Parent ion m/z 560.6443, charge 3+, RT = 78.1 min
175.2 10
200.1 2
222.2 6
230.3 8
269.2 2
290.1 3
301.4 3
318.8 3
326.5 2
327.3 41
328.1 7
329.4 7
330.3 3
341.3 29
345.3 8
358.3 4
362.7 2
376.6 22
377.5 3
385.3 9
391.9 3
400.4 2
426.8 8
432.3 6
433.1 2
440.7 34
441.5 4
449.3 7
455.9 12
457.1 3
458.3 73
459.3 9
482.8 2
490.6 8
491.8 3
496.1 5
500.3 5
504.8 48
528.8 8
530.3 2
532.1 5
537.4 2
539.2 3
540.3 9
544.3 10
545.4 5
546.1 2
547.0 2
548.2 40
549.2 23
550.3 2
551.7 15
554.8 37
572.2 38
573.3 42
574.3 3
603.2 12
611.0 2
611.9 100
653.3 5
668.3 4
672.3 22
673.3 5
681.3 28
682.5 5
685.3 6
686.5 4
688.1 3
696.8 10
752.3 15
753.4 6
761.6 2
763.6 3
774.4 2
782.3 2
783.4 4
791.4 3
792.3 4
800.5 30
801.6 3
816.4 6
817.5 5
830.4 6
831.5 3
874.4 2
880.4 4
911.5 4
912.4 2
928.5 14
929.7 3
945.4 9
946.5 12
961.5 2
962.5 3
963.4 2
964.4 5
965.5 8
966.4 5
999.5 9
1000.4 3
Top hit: [+229.1629]-QWHAQQVDIGIR
How sure: near certain
Formula: C72[13C]4H119N22[15N]O20
Mass error: +0.3 ppm
Cleavages seen: 11 of 11
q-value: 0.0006
Protein's organism: Paratrimastix pyriformis
Residues whose order the peaks leave open: none
Peak assignments: 175.2 y1; 458.3 y4; 573.3 y5; 672.3 y6; 800.5 y7; 928.5 y8; 999.5 y9; 500.3 y9++; 358.3 b1; 544.3 b2; 681.3 b3; 341.3 b3++; 752.3 b4; 376.6 b4++; 880.4 b5; 440.7 b5++; 504.8 b6++; 611.9 b8++; 668.3 b9++; 696.8 b10++; 327.3 y3-H2O; 455.9 y8-H2O++; 459.3 y4 isotope; 545.4 b2 isotope; 574.3 y5 isotope; 673.3 y6 isotope; 682.5 b3 isotope; 801.6 y7 isotope; 929.7 y8 isotope; 1000.4 y9 isotope

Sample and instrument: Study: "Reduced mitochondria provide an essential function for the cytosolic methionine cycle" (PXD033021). Sampled organism(s): Paratrimastix pyriformis. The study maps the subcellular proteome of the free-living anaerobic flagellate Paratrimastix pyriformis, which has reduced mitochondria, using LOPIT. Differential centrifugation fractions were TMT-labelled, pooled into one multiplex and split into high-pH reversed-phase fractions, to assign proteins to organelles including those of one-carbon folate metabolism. Experimental condition: material: cells; tmt channels: differential centrifugation subcellular fractions (LOPIT). enzyme=trypsin. Setup: Orbitrap Fusion, CID. Fragment masses are of low resolution, good to about 0.5 m/z.